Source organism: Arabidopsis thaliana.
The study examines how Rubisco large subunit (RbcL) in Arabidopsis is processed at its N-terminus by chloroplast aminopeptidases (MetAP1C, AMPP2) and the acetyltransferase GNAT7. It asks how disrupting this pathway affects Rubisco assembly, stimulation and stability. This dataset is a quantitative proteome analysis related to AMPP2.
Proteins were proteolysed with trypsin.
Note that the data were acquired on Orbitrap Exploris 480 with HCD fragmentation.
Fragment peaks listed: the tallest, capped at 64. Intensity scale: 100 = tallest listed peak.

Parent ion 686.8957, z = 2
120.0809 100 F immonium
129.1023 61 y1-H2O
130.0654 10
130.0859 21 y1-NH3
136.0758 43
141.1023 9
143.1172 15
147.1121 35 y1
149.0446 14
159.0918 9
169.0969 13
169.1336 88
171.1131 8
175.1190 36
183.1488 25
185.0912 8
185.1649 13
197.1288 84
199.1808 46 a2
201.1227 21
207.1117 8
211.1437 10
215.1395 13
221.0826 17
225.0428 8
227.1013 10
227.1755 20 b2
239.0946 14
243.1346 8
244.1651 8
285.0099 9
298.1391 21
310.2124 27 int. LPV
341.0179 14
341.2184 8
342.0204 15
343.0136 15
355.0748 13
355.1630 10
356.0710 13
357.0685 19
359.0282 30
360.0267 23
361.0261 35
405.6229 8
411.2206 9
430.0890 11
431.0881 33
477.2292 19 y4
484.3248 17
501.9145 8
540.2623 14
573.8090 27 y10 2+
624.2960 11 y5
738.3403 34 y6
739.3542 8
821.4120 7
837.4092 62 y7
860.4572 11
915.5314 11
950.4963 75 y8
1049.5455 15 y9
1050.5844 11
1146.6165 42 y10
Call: ILPVIVNFSQDK (99%)
Modifications: none
Theoretical neutral mass: 1371.7762 Da
Share of listed intensity explained: 41%
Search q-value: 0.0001
Residues the ladder does not order: S9-D11